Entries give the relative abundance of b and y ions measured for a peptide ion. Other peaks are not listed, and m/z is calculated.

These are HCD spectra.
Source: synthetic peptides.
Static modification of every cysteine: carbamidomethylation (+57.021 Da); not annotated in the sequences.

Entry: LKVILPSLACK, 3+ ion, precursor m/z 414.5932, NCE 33
• 147.113	38 [y1+]
• 242.186	28 [b2+]
• 307.143	87 [y2+]
• 338.178	59 [y6++]
• 341.255	61 [b3+]
• 378.181	78 [y3+]
• 454.339	63 [b4+]
• 491.265	37 [y4+]
• 567.423	25 [b5+]
• 578.297	100 [y5+]
• 675.349	59 [y6+]

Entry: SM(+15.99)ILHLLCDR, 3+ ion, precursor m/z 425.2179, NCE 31
• 175.119	27 [y1+]
• 225.592	1 [y3++]
• 235.075	20 [b2+]
• 282.134	2 [y4++]
• 290.146	7 [y2+]
• 299.655	5 [b5++]
• 338.676	1 [y5++]
• 348.159	7 [b3+]
• 407.205	88 [y6++]
• 450.177	70 [y3+]
• 461.243	2 [b4+]
• 463.747	26 [y7++]
• 520.289	24 [y8++]
• 563.261	100 [y4+]
• 593.807	9 [y9++]
• 598.302	9 [b5+]
• 676.345	87 [y5+]
• 813.404	34 [y6+]
• 926.488	8 [y7+]

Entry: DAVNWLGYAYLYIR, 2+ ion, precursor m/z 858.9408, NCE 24
• 175.119	4 [y1+]
• 187.071	7 [b2+]
• 286.140	9 [b3+]
• 288.203	5 [y2+]
• 400.183	15 [b4+]
• 451.266	11 [y3+]
• 564.350	8 [y4+]
• 586.262	24 [b5+]
• 659.353	2 [y10++]
• 699.346	13 [b6+]
• 716.375	3 [y11++]
• 727.414	13 [y5+]
• 756.367	3 [b7+]
• 765.909	2 [y12++]
• 798.451	19 [y6+]
• 919.431	3 [b8+]
• 961.514	17 [y7+]
• 990.468	2 [b9+]
• 1018.536	100 [y8+]
• 1131.620	49 [y9+]
• 1153.531	2 [b10+]
• 1266.615	1 [b11+]
• 1317.699	13 [y10+]
• 1429.679	1 [b12+]
• 1431.742	9 [y11+]

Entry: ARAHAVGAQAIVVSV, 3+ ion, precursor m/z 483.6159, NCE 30
• 118.086	7 [y1+]
• 205.118	23 [y2+]
• 254.143	1 [b5++]
• 304.187	3 [y3+]
• 332.188	1 [b7++]
• 367.706	2 [b8++]
• 431.736	29 [b9++]
• 436.242	1 [b4+]
• 467.254	100 [b10++]
• 507.279	2 [b5+]
• 523.796	36 [b11++]
• 573.331	12 [b12++]
• 606.347	3 [b6+]
• 622.865	2 [b13++]
• 666.381	1 [b14++]
• 734.406	2 [b8+]
• 862.464	1 [b9+]
• 933.501	7 [b10+]
• 1046.585	3 [b11+]
• 1145.654	1 [b12+]

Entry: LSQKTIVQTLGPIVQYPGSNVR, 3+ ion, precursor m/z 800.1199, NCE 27
• 175.119	5 [y1+]
• 201.123	3 [b2+]
• 315.172	13 [y6++]
• 329.182	3 [b3+]
• 396.704	5 [y7++]
• 500.295	8 [b9++]
• 510.267	3 [y9++]
• 532.284	6 [y5+]
• 558.325	4 [b5+]
• 585.348	4 [b11++]
• 615.336	25 [y11++]
• 629.337	100 [y6+]
• 633.874	4 [b12++]
• 643.846	12 [y12++]
• 671.409	10 [b6+]
• 690.417	5 [b13++]
• 700.388	4 [y13++]
• 739.951	2 [b14++]
• 770.477	14 [b7+]
• 792.400	56 [y7+]
• 885.512	2 [b16++]
• 898.536	9 [b8+]
• 920.458	64 [y8+]
• 999.583	11 [b9+]
• 1019.527	42 [y9+]
• 1112.667	20 [b10+]
• 1132.611	4 [y10+]
• 1169.689	24 [b11+]
• 1229.664	26 [y11+]
• 1286.685	34 [y12+]
• 1379.826	6 [b13+]
• 1500.817	3 [y14+]

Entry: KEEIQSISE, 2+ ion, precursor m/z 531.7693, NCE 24
• 148.060	25 [y1+]
• 235.092	100 [y2+]
• 258.145	1 [b2+]
• 314.669	1 [b5++]
• 348.177	2 [y3+]
• 358.185	3 [b6++]
• 387.187	3 [b3+]
• 414.727	2 [b7++]
• 435.209	6 [y4+]
• 458.243	20 [b8++]
• 500.271	8 [b4+]
• 563.267	5 [y5+]
• 628.330	12 [b5+]
• 676.351	2 [y6+]
• 715.362	17 [b6+]
• 828.446	62 [b7+]
• 915.478	17 [b8+]

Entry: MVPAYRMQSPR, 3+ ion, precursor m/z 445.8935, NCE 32
• 175.119	4 [y1+]
• 231.116	5 [b2+]
• 244.135	1 [y4++]
• 272.172	2 [y2+]
• 359.204	1 [y3+]
• 387.706	1 [y6++]
• 469.237	18 [y7++]
• 487.262	1 [y4+]
• 504.756	48 [y8++]
• 553.282	100 [y9++]
• 602.816	3 [y10++]
• 618.303	4 [y5+]

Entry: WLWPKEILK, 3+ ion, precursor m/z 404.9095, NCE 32
• 147.113	48 [y1+]
• 260.197	17 [y2+]
• 300.171	10 [b2+]
• 315.713	3 [y5++]
• 364.239	43 [y6++]
• 373.281	14 [y3+]
• 457.279	7 [y7++]
• 502.324	32 [y4+]
• 630.419	22 [y5+]
• 727.471	100 [y6+]
• 913.551	2 [y7+]
• 953.524	2 [b7+]

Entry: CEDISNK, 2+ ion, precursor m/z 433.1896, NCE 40
• 147.113	77 [y1+]
• 261.156	45 [y2+]
• 290.081	39 [b2+]
• 348.188	100 [y3+]
• 405.107	75 [b3+]
• 461.272	12 [y4+]
• 576.299	20 [y5+]

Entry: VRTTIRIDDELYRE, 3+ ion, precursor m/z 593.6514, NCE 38
• 148.060	12 [y1+]
• 229.640	1 [b4++]
• 256.177	13 [b2+]
• 286.182	1 [b5++]
• 290.658	1 [y4++]
• 304.162	8 [y2+]
• 357.224	3 [b3+]
• 364.232	31 [b6++]
• 420.774	2 [b7++]
• 458.272	22 [b4+]
• 467.225	16 [y3+]
• 478.288	85 [b8++]
• 535.801	100 [b9++]
• 571.356	14 [b5+]
• 580.309	42 [y4+]
• 600.323	70 [b10++]
• 604.799	4 [y9++]
• 656.865	32 [b11++]
• 661.341	5 [y10++]
• 709.352	42 [y5+]
• 711.865	11 [y11++]
• 738.396	14 [b12++]
• 762.389	40 [y12++]
• 824.378	30 [y6+]
• 939.405	17 [y7+]
• 1052.490	9 [y8+]

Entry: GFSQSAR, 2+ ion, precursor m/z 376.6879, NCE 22
• 175.119	4 [y1+]
• 205.097	23 [b2+]
• 231.127	1 [y4++]
• 246.156	3 [y2+]
• 274.643	13 [y5++]
• 292.129	4 [b3+]
• 333.188	21 [y3+]
• 348.177	4 [y6++]
• 461.247	16 [y4+]
• 548.279	100 [y5+]

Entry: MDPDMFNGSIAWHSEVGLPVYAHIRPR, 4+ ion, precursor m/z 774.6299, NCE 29
• 175.119	39 [y1+]
• 247.075	52 [b2+]
• 272.172	20 [y2+]
• 344.127	49 [b3+]
• 459.154	11 [b4+]
• 554.822	24 [y9++]
• 577.653	29 [y15+++]
• 639.680	15 [y16+++]
• 639.875	27 [y11++]
• 663.359	8 [y17+++]
• 689.409	29 [y12++]
• 701.053	8 [y18+++]
• 749.071	37 [y20+++]
• 753.931	32 [y13++]
• 787.085	62 [y21+++]
• 797.447	100 [y14++]
• 836.108	54 [y22+++]
• 865.976	100 [y15++]
• 879.788	33 [y23+++]
• 918.131	22 [y24+++]
• 950.482	41 [y25+++]
• 959.016	55 [y16++]
• 994.534	47 [y17++]
• 1051.076	13 [y18++]
• 1094.592	19 [y19++]
• 1123.103	25 [y20++]
• 1180.125	24 [y21++]
• 1253.659	12 [y22++]

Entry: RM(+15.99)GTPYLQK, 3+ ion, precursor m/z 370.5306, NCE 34
• 147.113	100 [y1+]
• 231.610	29 [b4++]
• 275.171	52 [y2+]
• 280.136	9 [b5++]
• 304.144	41 [b2+]
• 324.689	17 [y5++]
• 361.165	71 [b3+]
• 375.213	9 [y6++]
• 388.255	82 [y3+]
• 462.213	96 [b4+]
• 551.319	66 [y4+]
• 648.372	48 [y5+]
• 722.329	8 [b6+]